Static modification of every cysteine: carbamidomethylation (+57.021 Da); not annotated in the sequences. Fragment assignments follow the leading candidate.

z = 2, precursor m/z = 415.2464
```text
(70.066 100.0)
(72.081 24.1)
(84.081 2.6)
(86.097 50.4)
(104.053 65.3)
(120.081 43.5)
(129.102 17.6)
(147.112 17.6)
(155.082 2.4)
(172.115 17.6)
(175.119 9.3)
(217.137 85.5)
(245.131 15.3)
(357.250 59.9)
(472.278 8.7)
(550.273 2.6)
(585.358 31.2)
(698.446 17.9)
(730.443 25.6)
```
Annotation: 147.112 y1 +K | 357.250 y3 +PL | 472.278 y4 +D | 585.358 y5 +I | 698.446 y6 +L | 245.131 b2 +ML | 129.102 y1-H2O | 217.137 a2 | 70.066 imm P | 84.081 imm K-NH3 | 86.097 imm L/I | 104.053 imm M
Potential peptides:
  MLIDPLK (confident)
Precursor mass error: +0.4 ppm | Explained intensity: 79% | Protein's organism: Pseudomonas putida | Measured neutral mass: 828.478 Da | Residues whose order the peaks leave open: P5-L6

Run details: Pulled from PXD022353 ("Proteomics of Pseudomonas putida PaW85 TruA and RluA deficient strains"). Species sampled: Pseudomonas putida KT2440. Digestion protease: trypsin. Data acquired on LTQ Orbitrap XL.